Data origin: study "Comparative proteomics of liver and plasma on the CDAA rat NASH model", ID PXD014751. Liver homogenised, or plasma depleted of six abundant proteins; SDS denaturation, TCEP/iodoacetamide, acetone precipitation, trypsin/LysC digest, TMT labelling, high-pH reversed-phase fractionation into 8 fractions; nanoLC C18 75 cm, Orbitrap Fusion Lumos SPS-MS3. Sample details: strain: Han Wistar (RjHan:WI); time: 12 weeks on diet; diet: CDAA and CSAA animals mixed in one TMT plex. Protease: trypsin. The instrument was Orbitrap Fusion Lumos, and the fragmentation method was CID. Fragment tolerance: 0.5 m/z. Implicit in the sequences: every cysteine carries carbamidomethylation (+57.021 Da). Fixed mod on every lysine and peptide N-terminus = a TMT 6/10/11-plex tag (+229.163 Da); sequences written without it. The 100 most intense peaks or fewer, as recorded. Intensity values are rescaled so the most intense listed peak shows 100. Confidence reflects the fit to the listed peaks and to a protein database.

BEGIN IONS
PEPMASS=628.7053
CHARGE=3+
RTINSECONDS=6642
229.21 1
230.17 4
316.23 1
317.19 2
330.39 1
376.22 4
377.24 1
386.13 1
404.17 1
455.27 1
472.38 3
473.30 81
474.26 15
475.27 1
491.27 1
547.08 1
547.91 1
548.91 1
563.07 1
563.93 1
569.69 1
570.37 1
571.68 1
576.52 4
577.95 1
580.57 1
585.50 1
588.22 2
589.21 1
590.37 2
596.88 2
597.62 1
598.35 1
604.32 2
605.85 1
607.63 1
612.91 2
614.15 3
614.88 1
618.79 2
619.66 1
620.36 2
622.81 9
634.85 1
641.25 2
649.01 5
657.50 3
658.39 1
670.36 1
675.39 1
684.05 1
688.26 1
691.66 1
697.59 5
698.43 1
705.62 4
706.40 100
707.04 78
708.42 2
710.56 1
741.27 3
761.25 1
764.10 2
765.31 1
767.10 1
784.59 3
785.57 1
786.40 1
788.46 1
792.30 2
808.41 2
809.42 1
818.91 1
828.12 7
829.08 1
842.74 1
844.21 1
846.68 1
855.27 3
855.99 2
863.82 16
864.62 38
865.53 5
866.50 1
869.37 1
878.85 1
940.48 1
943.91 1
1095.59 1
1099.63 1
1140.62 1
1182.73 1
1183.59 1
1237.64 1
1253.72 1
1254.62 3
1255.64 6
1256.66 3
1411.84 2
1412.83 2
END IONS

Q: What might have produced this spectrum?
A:
- SSSITSFKDPK [high, 99%]

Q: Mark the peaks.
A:
y2: 473.30
y6^2+: 590.37
y7^2+: 641.25
y9^2+: 741.27
y10^2+: 784.59
b1: 317.19
b5: 705.62
b8^2+: 649.01
b9^2+: 706.40
prec-H2O^3+: 622.81
y2 isotope: 474.26

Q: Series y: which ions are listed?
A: y2, y6, y7, y9 and y10.

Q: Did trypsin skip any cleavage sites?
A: Missed sites: 1, after K8.

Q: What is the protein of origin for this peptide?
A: Lymphocyte cytosolic protein 1 (Lcp1, A0A8I6G984), residues 627 to 637 (shared; other genes: 1).

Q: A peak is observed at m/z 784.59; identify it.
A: The peak at m/z 784.59 belongs to y10^2+, i.e. the last 10 residues (SSITSFKDPK), charge 2+.